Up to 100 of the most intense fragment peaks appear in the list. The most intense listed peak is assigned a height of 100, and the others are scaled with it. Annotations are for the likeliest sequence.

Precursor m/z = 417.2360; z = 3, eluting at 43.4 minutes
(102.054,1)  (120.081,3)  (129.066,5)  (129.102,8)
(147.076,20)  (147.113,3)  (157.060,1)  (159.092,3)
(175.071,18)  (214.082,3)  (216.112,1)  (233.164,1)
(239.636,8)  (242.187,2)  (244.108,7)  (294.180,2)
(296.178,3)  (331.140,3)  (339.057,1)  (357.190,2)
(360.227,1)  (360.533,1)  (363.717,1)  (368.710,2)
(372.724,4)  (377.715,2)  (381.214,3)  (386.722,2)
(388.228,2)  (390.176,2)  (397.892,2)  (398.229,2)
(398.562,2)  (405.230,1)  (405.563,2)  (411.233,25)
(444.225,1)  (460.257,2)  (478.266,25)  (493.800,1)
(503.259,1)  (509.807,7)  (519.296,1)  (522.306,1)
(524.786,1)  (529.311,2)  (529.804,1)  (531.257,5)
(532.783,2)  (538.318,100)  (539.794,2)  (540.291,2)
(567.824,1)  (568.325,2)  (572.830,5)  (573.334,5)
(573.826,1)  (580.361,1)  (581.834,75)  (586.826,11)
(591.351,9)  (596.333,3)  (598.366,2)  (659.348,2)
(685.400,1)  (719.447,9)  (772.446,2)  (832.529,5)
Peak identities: 120.081 F immonium | 129.102 y(1)-H2O | 147.076 a(2) | 147.113 y(1) | 157.060 b(2)-H2O | 159.092 W immonium | 175.071 b(2) | 214.082 b(3)-H2O | 216.112 int(GW-CO) | 239.636 y(4) 2+ | 242.187 int(IK) | 244.108 int(GW) | 294.180 y(2) | 296.178 y(5) 2+ | 331.140 int(SGW) | 357.190 int(GWI) | 360.227 y(6) 2+ | 377.715 b(7)-H2O 2+ | 381.214 y(3) | 386.722 b(7) 2+ | 388.228 y(10) 3+ | 411.233 precursor-H2O 3+ | 444.225 int(SGWI) | 460.257 y(4)-H2O | 478.266 y(4) | 503.259 a(5) | 509.807 y(8) 2+ | 529.311 y(9)-H2O 2+ | 529.804 y(9)-NH3 2+ | 531.257 b(5) | 538.318 y(9) 2+ | 572.830 y(10)-H2O 2+ | 573.334 y(5)-H2O | 581.834 y(10) 2+ | 591.351 y(5) | 659.348 b(6) | 719.447 y(6) | 832.529 y(7)
What it could be:
1) SSGWIKLPSFK 99%
Formula: C60H92N14O15
Calculated mass: 1248.6867 Da
Precursor mass error: -0.4 ppm
Order not shown by the fragments: none

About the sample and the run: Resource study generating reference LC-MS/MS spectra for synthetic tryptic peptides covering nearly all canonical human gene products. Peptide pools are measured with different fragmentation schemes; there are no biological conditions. Conditions of this sample: run type: standard. Spectra were acquired by HCD fragmentation. The sample consists of synthetic peptides.